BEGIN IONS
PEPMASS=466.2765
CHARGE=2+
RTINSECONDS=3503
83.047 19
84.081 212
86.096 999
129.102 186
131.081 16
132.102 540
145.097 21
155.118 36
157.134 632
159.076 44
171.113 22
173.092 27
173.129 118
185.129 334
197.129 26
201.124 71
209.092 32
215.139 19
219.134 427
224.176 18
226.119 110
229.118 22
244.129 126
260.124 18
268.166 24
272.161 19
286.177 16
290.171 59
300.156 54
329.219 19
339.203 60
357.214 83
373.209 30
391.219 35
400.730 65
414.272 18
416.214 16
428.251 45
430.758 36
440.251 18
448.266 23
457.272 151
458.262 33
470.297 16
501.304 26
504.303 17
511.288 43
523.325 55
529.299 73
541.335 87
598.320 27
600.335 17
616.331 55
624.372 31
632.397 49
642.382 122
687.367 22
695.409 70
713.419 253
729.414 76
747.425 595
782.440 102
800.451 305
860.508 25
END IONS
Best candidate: ALDKITASL
Match confidence: high, 99%
Modifications: none
Molecular formula: C41H74N10O14
Protein match: Hydroxymethylglutaryl-CoA synthase, cytoplasmic (HMGCS1, Q01581)
Precursor neutral mass: 930.538 Da
Annotation: immonium K-NH3 (84.081), immonium L/I (86.096), int(AS-CO) (131.081), y(1)+ (132.102), int(TA-CO) (145.097), a(2)+ (157.134), int(AS) (159.076), int(TA) (173.092), b(2)+ (185.129), int(IT-H2O) (197.129), y(2)-H2O+ (201.124), int(IT) (215.139), y(2)+ (219.134), int(LD) (229.118), int(DK) (244.129), int(TAS) (260.124), int(ITA-H2O) (268.166), a(3)+ (272.161), int(ITA) (286.177), y(3)+ (290.171), b(3)+ (300.156), b(7)++ (357.214), y(4)-H2O+ (373.209), y(4)+ (391.219), b(8)++ (400.730), int(KITA) (414.272), b(4)+ (428.251), y(8)++ (430.758), p-H2O++ (457.272), int(DKIT) (458.262), int(LDKI) (470.297), y(5)+ (504.303), b(5)-H2O+ (523.325), b(5)+ (541.335), b(6)-H2O+ (624.372), y(6)+ (632.397), b(6)+ (642.382), b(7)-H2O+ (695.409), b(7)+ (713.419), y(7)-H2O+ (729.414), y(7)+ (747.425), b(8)-H2O+ (782.440), b(8)+ (800.451), y(8)+ (860.508)

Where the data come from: Sample: Homo sapiens. Recorded for this sample: run type: fraction series; strain: SK-N-MC expressing HLA-A*02:01; material: cells; health: Ewing sarcoma; treatment: interferon gamma; dose: 100 IU/mL; time: 24 h; extract: HLA class I peptides (bb7.2 immunoprecipitation); fraction: 10. Digestion: none; peptides measured without protease treatment. The spectra come from Orbitrap Fusion, and fragmentation was by HCD.